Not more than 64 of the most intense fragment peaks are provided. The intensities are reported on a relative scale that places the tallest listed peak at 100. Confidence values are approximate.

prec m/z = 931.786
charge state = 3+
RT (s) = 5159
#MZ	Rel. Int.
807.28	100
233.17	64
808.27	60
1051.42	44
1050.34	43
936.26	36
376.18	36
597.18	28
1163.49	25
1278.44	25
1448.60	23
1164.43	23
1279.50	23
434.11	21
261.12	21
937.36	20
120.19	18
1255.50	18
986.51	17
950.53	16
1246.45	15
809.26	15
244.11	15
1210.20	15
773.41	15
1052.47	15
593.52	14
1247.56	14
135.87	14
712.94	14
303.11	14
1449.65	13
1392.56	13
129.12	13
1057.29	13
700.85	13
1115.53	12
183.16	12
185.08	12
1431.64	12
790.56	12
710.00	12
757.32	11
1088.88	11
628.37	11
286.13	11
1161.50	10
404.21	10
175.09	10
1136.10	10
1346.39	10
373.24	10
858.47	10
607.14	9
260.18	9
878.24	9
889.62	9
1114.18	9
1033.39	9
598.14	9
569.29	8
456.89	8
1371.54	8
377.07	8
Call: FIDPSAKEEDNVGLDLNEPIYMQR
Confidence: high
PTMs: none
Calculated mass: 2792.3327 Da
Share of listed intensity explained: 59%
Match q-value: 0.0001
Source protein: DNA replication licensing factor mcm4-B (mcm4-b, P30664)
Ions assigned: 807.28 [y6] | 233.17 [a2] | 808.27 [y6 isotope] | 1050.34 [y8] | 936.26 [y7] | 376.18 [b3] | 597.18 [y4] | 1163.49 [y9] | 1278.44 [y10] | 1448.60 [y12] | 1164.43 [y9 isotope] | 1279.50 [y10 isotope] | 434.11 [y3] | 261.12 [b2] | 937.36 [y7 isotope] | 1246.45 [b11] | 1247.56 [b11 isotope] | 135.87 [imm. Y] | 303.11 [y2] | 1449.65 [y12 isotope] | 1431.64 [y12-NH3] | 1161.50 [y20++] | 404.21 [y6++] | 175.09 [y1] | 1033.39 [y8-NH3 or b19-H2O++] | 598.14 [y4 isotope] | 377.07 [b3 isotope]

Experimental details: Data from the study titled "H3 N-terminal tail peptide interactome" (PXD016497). In terms of species, the sample is from Xenopus laevis. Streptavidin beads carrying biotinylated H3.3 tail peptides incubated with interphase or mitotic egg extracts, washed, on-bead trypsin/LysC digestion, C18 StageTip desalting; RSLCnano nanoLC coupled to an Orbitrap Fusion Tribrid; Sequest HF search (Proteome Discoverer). The sample: material: egg extract; extract: biotinylated H3.3 N-terminal tail peptide pull-down, streptavidin beads. Cleaved with trypsin. MS2 fragmentation method: HCD. The fragment scans are low resolution (about ±0.5 m/z).